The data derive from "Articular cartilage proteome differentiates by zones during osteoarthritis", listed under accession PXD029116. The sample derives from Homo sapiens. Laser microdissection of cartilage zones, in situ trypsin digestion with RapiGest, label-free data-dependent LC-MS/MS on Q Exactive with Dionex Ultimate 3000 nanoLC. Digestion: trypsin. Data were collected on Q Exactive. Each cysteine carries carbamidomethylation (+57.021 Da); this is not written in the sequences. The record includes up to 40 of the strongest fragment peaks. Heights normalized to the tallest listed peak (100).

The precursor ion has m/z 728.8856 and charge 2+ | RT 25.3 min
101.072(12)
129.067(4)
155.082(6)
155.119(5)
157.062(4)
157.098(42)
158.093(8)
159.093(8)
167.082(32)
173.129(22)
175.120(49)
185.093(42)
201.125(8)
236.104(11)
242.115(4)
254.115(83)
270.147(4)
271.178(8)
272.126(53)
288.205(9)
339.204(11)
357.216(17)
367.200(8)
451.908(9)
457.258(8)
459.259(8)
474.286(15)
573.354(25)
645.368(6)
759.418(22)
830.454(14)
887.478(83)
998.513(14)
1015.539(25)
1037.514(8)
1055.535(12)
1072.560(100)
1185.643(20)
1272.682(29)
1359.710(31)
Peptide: PSSLGQGAGEVWLR [99%]
Modifications: none; Molecular formula: C64H101N19O20; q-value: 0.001; Protein: Fibroblast growth factor-binding protein 2 (FGFBP2, Q9BYJ0); Organism: Homo sapiens; Precursor neutral mass: 1455.757 Da; Residues whose order the peaks leave open: G9-E10
Identified fragments: 101.072 imm(Q); 129.067 internal-GA; 157.098 a2; 158.093 y1-NH3; 159.093 imm(W); 167.082 b2-H2O; 173.129 internal-SL-CO; 175.120 y1; 185.093 b2; 201.125 internal-SL; 254.115 b3-H2O; 271.178 y2-NH3; 272.126 b3; 288.205 y2; 367.200 b4-H2O; 457.258 y3-NH3; 474.286 y3; 573.354 y4; 759.418 y6; 830.454 y7; 887.478 y8; 998.513 y9-NH3; 1015.539 y9; 1055.535 y10-NH3; 1072.560 y10; 1185.643 y11; 1272.682 y12; 1359.710 y13